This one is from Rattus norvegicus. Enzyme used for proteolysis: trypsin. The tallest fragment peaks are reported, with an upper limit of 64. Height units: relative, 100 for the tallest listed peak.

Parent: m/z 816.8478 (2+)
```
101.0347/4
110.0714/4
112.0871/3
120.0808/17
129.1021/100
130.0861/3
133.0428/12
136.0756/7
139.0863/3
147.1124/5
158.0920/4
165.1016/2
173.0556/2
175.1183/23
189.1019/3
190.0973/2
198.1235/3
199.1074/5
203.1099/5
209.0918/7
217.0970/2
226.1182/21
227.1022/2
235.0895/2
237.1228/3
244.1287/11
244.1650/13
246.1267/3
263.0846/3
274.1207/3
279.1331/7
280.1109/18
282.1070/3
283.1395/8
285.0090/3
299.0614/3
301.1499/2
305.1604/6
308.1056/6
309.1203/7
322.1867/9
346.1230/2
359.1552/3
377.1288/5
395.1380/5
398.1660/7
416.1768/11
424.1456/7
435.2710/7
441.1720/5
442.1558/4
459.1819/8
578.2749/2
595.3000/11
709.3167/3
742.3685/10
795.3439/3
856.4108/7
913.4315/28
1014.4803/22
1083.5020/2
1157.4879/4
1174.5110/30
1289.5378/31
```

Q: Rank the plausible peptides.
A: [+43.0058]-GDKDC[+57.0215]TGNFC[+57.0215]LFR
Confidence in the match: strong, 85%

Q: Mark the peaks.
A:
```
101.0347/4 [b1]
110.0714/4 [?]
112.0871/3 [imm. R-NH3]
120.0808/17 [imm. F]
129.1021/100 [?]
130.0861/3 [?]
133.0428/12 [imm. C(cam)]
136.0756/7 [?]
139.0863/3 [?]
147.1124/5 [?]
158.0920/4 [y1-NH3]
165.1016/2 [?]
173.0556/2 [?]
175.1183/23 [y1]
189.1019/3 [?]
190.0973/2 [?]
198.1235/3 [?]
199.1074/5 [?]
203.1099/5 [?]
209.0918/7 [?]
217.0970/2 [?]
226.1182/21 [?]
227.1022/2 [?]
235.0895/2 [?]
237.1228/3 [?]
244.1287/11 [int DK]
244.1650/13 [?]
246.1267/3 [int C[+57.0215]L-CO]
263.0846/3 [?]
274.1207/3 [int C[+57.0215]L]
279.1331/7 [?]
280.1109/18 [int FC[+57.0215]-CO]
282.1070/3 [?]
283.1395/8 [?]
285.0090/3 [?]
299.0614/3 [?]
301.1499/2 [?]
305.1604/6 [y2-NH3]
308.1056/6 [int FC[+57.0215]]
309.1203/7 [?]
322.1867/9 [y2]
346.1230/2 [?]
359.1552/3 [int DKD]
377.1288/5 [?]
395.1380/5 [?]
398.1660/7 [?]
416.1768/11 [?]
424.1456/7 [?]
435.2710/7 [y3]
441.1720/5 [b4-H2O]
442.1558/4 [b4-NH3]
459.1819/8 [b4]
578.2749/2 [y4-NH3]
595.3000/11 [y4]
709.3167/3 [y11²⁺]
742.3685/10 [y5]
795.3439/3 [?]
856.4108/7 [y6]
913.4315/28 [y7]
1014.4803/22 [y8]
1083.5020/2 [?]
1157.4879/4 [y9-NH3]
1174.5110/30 [y9]
1289.5378/31 [y10]
```